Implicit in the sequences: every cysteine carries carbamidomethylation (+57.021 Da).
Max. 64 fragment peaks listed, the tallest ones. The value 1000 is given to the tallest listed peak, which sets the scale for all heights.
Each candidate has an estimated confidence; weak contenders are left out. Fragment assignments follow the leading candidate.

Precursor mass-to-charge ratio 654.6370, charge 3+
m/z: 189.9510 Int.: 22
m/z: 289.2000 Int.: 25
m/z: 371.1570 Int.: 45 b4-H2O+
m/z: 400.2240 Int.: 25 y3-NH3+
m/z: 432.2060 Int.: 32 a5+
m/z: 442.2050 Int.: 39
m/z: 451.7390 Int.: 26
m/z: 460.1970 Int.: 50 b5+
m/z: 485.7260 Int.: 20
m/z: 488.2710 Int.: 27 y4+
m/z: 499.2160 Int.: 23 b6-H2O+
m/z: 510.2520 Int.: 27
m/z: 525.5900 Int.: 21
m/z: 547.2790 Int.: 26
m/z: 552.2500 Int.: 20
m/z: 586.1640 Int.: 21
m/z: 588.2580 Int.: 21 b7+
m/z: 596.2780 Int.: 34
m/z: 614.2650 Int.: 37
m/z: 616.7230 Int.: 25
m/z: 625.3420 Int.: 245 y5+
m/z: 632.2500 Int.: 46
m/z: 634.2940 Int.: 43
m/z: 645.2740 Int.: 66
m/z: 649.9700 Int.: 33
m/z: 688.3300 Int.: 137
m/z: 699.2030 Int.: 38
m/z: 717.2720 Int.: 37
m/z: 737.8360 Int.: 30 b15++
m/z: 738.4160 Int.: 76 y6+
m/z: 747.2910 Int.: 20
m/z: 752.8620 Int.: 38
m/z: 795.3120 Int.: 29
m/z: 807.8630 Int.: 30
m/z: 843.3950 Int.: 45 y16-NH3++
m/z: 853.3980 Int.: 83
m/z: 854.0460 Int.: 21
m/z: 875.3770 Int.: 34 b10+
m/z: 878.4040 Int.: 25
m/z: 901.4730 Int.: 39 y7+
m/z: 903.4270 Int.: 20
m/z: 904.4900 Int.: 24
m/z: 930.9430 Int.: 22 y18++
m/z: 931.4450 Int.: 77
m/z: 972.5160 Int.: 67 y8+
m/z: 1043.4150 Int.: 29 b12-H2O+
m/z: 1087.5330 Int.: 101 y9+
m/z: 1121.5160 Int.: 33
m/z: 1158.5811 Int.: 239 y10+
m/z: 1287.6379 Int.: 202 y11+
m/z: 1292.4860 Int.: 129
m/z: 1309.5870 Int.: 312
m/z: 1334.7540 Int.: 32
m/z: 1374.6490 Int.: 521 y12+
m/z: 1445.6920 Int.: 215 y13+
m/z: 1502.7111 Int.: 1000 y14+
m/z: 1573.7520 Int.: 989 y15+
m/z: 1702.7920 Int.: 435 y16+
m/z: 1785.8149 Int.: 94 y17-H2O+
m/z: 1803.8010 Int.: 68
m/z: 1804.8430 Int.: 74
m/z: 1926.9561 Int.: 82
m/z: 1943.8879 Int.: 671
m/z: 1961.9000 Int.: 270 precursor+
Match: TGTEAGASEADAYIHAELR (0.99)
Modifications: none; Chemical formula: C82H128N24O32; Calculated mass: 1960.9126 Da; Error: -12.0 ppm; Share of listed intensity explained: 66%; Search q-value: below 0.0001; Species: Periconia digitata; Residues whose order the peaks leave open: G2-T3, A16-R19

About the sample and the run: Sample source (organism): Periconia digitata. Proteomic data were generated to support genome annotation of the fungus Periconia digitata, grown in several liquid media. Mycelium proteins were extracted sequentially with different buffers and analysed by LC-MS/MS. The sample: strain: Y3 (CNCM I-4278); material: mycelium. Proteins were proteolysed with trypsin. The mass spectrometer was timsTOF Pro.